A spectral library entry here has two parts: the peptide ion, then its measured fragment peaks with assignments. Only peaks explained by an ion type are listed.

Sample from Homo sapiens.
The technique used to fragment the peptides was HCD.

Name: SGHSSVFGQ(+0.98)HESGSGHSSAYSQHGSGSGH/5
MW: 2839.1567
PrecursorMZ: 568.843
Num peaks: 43
101.071 5 immonium Q
102.055 8 immonium E
110.071 100 immonium H
120.081 7 immonium F
136.076 26 immonium Y
147.076 4 int. SS-CO
156.077 27 y1+
175.071 6 int. SS
195.089 7 y2-H2O+
213.100 8 y2+
225.100 5 int. HS
264.108 7 b3-H2O+
267.109 3 int. Q(+0.98)H
282.119 14 b3+
319.635 9 y7++
357.152 5 y4+
369.152 5 b4+
426.173 4 y5-H2O+
427.180 4 y9++
438.173 3 b5-H2O+
444.183 5 y5+
483.192 5 y6-H2O+
501.204 23 y6+
508.712 5 y10++
513.222 4 b10++
533.883 4 y17+++
537.239 4 b6-H2O+
544.230 3 y11++
565.240 5 p-H2O^5
577.742 4 b11++
579.235 3 y12-NH3++
631.265 5 y13++
638.260 10 y7+
640.766 4 b13-H2O++
649.775 4 b13++
684.321 6 b7-H2O+
712.794 5 b15-H2O++
713.291 6 b15-NH3++
721.795 5 b15++
853.351 5 y9+
888.378 6 b9+
899.373 3 y27+++
1016.411 3 y10+
Certainty: fairly confident, 90%
Next best: SGHSSVFGQHESGSGHSSAYSQHGSGSGH with an M+1 precursor, doubtful, 5%

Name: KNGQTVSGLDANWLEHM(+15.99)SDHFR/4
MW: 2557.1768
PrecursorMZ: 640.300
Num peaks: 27
110.071 28 immonium H
120.081 15 immonium F
175.118 35 y1+
258.144 19 int. SGL
300.156 17 int. LDA
301.112 18 int. DAN
459.244 80 y3+
511.261 46 b5-H2O+
529.275 78 b5+
584.282 34 b16+++
594.261 16 y9++
628.339 42 b6+
636.047 15 p-NH3++++
644.300 37 y16+++
687.307 39 y10++
715.381 69 b7+
744.332 48 y11++
772.392 62 b8+
805.358 48 y13-CH4SO++
808.343 16 y6+
837.354 100 y13++
922.410 49 y15++
933.929 16 y16-CH4SO++
945.398 16 y7+
957.430 35 y16-NH3++
965.919 57 y16++
966.421 82 y16++ isotope
Certainty: confident, 99%

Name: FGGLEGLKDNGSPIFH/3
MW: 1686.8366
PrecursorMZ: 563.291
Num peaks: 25
110.072 21 immonium H
120.081 100 immonium F
143.118 8 int. GL-CO
156.077 56 y1+
171.113 11 int. GL
177.103 11 a2+
183.150 3 int. PI-CO
205.098 27 b2+
211.144 3 int. PI
228.136 4 int. GGL
257.143 5 y4++
262.119 32 b3+
285.136 11 y2-H2O+
303.147 26 y2+
347.209 10 a4+
357.177 3 int. GGLE
375.207 4 b4+
507.756 5 y9++
513.284 17 y4+
592.809 11 y11++
657.335 13 y6+
742.387 12 y14++
770.896 24 y15++
771.394 26 y15++ isotope
886.407 13 y8+
Certainty: confident, 99%

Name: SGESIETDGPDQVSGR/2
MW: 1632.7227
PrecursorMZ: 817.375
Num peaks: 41
117.067 4 a2+
145.062 12 b2+
158.094 2 y1-NH3+
173.130 10 int. SI-CO
175.121 6 y1+
187.073 6 int. GE
199.073 14 int. ES-H2O
201.125 6 int. SI
217.083 14 int. ES
232.142 8 y2+
243.136 2 int. IE
256.095 11 b3-H2O+
274.105 20 b3+
302.145 2 y3-NH3+
312.157 5 int. ESI-H2O
319.175 27 y3+
330.168 2 int. ESI
343.128 22 b4-H2O+
361.138 11 b4+
418.245 13 y4+
446.227 5 a5+
456.212 16 b5-H2O+
474.222 4 b5+
528.294 4 y5-H2O+
529.279 6 y5-NH3+
546.304 30 y5+
585.256 2 b6-H2O+
603.269 2 b6+
644.301 2 y6-NH3+
661.335 2 y6+
758.386 20 y7+
797.389 3 y8-H2O+
798.381 2 y8-NH3+
815.407 100 y8+
912.420 4 y9-H2O+
930.436 31 y9+
1013.473 4 y10-H2O+
1031.484 44 y10+
1142.515 19 y11-H2O+
1160.530 42 y11+
1273.615 6 y12+
Certainty: confident, 99%